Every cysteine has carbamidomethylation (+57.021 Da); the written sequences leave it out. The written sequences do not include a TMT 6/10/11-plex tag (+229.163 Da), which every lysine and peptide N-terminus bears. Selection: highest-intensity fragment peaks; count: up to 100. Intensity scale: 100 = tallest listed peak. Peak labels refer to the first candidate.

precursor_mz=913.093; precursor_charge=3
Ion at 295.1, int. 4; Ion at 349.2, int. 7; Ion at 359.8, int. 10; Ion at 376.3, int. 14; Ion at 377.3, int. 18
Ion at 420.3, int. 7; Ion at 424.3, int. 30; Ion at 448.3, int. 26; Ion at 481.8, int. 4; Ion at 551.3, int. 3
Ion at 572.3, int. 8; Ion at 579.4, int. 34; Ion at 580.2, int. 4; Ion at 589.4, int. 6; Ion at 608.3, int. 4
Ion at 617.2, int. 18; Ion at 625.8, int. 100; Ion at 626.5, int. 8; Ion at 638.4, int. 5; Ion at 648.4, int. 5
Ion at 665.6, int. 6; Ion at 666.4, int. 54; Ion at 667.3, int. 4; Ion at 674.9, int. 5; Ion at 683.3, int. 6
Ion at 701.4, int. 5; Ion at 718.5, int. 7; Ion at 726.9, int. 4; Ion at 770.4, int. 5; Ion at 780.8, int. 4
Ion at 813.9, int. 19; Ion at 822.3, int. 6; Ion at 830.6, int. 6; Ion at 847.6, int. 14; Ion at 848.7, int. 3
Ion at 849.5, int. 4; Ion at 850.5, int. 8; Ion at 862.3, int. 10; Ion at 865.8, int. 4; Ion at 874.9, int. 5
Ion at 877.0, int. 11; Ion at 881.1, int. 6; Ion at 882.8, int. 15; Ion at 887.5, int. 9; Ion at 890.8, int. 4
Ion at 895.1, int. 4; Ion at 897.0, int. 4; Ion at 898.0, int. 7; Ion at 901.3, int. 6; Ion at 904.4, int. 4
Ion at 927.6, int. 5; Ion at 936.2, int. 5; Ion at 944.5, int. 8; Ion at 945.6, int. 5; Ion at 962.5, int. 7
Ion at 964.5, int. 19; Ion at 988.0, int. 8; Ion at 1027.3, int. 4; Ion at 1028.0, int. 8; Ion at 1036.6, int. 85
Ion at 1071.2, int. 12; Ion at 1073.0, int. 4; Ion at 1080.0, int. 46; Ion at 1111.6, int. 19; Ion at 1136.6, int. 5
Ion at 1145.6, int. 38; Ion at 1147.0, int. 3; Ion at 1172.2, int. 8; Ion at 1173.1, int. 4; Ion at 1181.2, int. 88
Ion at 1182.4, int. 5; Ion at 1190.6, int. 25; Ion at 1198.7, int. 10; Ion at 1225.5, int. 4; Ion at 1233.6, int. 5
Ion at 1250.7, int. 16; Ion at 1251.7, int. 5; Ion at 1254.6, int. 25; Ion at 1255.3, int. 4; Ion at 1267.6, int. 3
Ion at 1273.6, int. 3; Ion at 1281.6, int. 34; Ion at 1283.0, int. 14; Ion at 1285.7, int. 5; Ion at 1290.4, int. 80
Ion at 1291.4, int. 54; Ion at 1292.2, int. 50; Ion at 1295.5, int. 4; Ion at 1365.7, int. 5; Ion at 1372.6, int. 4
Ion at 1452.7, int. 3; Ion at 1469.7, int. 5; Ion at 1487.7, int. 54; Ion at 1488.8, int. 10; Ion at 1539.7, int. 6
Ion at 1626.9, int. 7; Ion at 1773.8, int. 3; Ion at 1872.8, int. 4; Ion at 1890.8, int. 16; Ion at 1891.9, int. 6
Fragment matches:
376.3,y1 +K
589.4,y3 +GR
718.5,y4 +E
359.8,y4²⁺
847.6,y5 +E
424.3,y5²⁺
962.5,y6 +D
1250.7,y8 +CQ
625.8,y8²⁺
1365.7,y9 +D
1452.7,y10 +S
726.9,y10²⁺
1539.7,y11 +S
770.4,y11²⁺
1626.9,y12 +S
813.9,y12²⁺
1773.8,y13 +F
887.5,y13²⁺
988.0,y15²⁺ +SN
1036.6,y16²⁺ +P
1080.0,y17²⁺ +S
1145.6,y18²⁺ +M
1181.2,y19²⁺ +A
377.3,b1 +F
448.3,b2 +A
579.4,b3 +M
666.4,b4 +S
850.5,b6 +PS
964.5,b7 +N
1111.6,b8 +F
1198.7,b9 +S
1285.7,b10 +S
1372.6,b11 +S
1487.7,b12 +D
1890.8,b15 +CQD
701.4,y4-NH3
830.6,y5-NH3
1233.6,y8-NH3
1071.2,y17-H2O²⁺
1136.6,y18-H2O²⁺
1172.2,y19-H2O²⁺
648.4,b4-H2O
1872.8,b15-H2O
420.3,a2
1028.0,y16-NH3²⁺ or y16-H2O²⁺
580.2,b3 iso1
667.3,b4 iso1
848.7,y5 iso1
1251.7,y8 iso1
1488.8,b12 iso1
1891.9,b15 iso1
Candidates:
1) FAMSPSNFSSSDCQDEEGRK - 0.99
PTMs: only the fixed ones
Elemental formula: C108[13C]8H179N29[15N]2O41S2
Calculated mass: 2736.2525 Da
Bonds covered: 17 of 19
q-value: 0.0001
From protein: DNA polymerase subunit gamma-2 (POLG2, Q9UHN1)
Residues: 266-285
Taxon: Homo sapiens

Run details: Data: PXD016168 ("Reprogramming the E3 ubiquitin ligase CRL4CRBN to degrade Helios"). Origin (species): Homo sapiens. Recorded for this sample: run type: fraction series; strain: Jurkat; material: cells; health: T-cell acute lymphoblastic leukemia cell line; time: 4 hours; tmt channels: vehicle (DMSO) x3, ALV1 1 µM, ALV2 1 µM; fraction: 8. Protein digestion was performed with trypsin. Instrument: Orbitrap Fusion Lumos (fragmentation by CID). Expect fragment mass errors of up to 0.5 m/z.